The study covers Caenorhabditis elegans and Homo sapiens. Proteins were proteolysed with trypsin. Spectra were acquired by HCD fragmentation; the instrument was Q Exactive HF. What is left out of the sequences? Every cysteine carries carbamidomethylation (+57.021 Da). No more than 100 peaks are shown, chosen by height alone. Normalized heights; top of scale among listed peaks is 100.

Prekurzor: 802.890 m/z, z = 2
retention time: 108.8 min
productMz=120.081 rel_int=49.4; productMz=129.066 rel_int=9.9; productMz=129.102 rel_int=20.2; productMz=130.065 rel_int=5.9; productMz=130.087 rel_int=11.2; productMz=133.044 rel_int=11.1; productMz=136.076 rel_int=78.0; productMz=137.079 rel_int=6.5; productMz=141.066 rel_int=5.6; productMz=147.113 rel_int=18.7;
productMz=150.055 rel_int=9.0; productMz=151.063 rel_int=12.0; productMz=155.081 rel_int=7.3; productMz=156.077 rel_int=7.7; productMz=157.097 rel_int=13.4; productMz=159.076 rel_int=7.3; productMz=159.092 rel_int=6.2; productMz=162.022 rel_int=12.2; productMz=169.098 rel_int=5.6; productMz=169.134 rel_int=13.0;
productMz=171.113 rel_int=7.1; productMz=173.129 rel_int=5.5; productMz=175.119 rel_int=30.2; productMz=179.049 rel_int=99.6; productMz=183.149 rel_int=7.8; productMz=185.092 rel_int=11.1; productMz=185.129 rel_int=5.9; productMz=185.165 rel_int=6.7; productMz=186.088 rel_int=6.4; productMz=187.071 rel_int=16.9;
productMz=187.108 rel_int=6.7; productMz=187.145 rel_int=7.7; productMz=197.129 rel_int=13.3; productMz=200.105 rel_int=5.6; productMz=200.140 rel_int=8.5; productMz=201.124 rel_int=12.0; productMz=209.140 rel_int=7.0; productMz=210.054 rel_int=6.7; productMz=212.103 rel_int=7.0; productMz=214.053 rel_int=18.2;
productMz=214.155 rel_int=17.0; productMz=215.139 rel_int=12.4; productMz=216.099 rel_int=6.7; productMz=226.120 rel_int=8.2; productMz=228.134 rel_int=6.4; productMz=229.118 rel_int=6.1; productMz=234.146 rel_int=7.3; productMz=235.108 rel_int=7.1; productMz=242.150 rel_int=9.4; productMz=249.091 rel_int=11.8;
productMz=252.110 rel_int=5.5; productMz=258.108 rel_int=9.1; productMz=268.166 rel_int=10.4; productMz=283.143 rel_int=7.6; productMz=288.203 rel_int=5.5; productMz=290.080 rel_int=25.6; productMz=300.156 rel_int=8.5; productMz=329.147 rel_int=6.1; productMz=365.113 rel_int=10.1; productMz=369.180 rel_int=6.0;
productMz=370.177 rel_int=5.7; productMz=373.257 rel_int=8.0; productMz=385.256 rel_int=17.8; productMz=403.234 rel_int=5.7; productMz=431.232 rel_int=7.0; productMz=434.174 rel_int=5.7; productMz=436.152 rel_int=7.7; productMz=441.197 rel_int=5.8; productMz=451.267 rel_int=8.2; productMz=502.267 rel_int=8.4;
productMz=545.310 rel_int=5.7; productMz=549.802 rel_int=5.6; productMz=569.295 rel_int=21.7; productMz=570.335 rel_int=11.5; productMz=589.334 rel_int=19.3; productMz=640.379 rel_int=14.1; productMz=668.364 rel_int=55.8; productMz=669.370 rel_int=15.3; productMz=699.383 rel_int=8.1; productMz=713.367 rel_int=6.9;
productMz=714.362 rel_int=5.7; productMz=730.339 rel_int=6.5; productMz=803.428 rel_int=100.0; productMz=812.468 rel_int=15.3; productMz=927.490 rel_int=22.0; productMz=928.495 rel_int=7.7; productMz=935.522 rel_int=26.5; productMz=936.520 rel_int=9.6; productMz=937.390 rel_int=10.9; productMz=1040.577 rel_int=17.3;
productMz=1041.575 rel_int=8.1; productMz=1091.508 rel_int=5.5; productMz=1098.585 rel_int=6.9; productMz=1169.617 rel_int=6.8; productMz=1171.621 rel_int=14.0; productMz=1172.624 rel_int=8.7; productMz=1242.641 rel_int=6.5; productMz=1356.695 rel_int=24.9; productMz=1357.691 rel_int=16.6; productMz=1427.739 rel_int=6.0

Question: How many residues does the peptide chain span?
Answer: It contains 15 residues.

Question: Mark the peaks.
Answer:
- 175.119: y1
- 288.203: y2
- 385.256: y3
- 570.335: y5
- 699.383: y6
- 812.468: y7
- 927.490: y8
- 1040.577: y9
- 1171.621: y10
- 1242.641: y11
- 1356.695: y13
- 249.091: b2
- 434.174: b5
- 185.092: b2-CH4SO
- 928.495: y8 13C
- 1041.575: y9 13C
- 1172.624: y10 13C
- 1357.691: y13 13C

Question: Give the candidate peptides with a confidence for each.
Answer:
1) TM[Oxidation]GGAMLDLEGQPLR, probability 90%

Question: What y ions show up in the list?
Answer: y1, y2, y3, y5, y6, y7, y8, y9, y10, y11 and y13.